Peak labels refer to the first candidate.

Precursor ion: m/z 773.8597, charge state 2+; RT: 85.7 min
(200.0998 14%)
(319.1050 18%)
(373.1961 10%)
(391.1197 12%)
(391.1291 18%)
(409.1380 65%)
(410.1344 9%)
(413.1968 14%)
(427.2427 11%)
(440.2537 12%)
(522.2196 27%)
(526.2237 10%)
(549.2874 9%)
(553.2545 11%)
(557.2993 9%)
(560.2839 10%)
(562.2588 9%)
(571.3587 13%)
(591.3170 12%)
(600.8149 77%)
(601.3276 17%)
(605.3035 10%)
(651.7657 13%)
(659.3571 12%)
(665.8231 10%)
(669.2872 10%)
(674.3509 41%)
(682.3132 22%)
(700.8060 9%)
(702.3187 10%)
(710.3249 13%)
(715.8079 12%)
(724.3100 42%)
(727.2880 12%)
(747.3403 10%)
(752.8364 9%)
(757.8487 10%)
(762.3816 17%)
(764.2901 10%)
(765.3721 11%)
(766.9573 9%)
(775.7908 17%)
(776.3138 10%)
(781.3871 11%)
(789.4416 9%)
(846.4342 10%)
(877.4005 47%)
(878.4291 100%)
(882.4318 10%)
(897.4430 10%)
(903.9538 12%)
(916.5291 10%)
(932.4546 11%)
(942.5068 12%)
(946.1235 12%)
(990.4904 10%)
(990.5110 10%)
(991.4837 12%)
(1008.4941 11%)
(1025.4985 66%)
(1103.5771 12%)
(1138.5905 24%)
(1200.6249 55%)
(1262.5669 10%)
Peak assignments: 391.1291 is b(4)-H2O; 409.1380 is b(4); 522.2196 is b(5); 669.2872 is b(6); 781.3871 is y(5); 878.4291 is y(6); 1025.4985 is y(7); 1138.5905 is y(8)
Peptide call: C[+47.9847]ASVIFPAWYWR
Certainty: 35%
Other contenders: anything else 65%
Neutral mass: 1545.705 Da

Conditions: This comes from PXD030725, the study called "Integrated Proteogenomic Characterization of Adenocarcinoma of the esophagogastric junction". Origin (species): Homo sapiens. Sample conditions: material: esophagogastric junction tissue. Digested with trypsin. Measured on autoflex.